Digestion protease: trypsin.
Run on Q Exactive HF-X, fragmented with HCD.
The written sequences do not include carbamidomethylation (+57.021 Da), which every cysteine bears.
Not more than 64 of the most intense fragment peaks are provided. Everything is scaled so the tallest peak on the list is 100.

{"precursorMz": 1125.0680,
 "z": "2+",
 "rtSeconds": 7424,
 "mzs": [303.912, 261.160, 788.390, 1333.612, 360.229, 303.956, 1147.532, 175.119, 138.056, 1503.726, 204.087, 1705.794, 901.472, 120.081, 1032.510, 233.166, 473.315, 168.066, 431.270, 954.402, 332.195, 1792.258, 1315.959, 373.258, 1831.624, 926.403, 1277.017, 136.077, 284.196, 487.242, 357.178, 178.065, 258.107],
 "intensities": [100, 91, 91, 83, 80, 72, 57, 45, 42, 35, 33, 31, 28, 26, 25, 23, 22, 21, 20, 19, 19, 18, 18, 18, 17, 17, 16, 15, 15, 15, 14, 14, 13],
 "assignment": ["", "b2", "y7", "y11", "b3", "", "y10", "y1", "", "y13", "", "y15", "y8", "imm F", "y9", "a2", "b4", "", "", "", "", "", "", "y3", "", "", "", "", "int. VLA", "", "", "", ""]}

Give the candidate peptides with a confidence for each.
FLVLASDGLWDMLGNEDVVR
P(correct): 99%

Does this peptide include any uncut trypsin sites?
No, none.

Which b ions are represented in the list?
b2, b3 and b4.

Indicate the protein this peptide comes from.
[Pyruvate dehydrogenase [acetyl-transferring]]-phosphatase 2, mitochondrial (Pdp2, Q504M2), residues 409 to 428.

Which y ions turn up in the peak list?
y1, y3, y7, y8, y9, y10, y11, y13 and y15.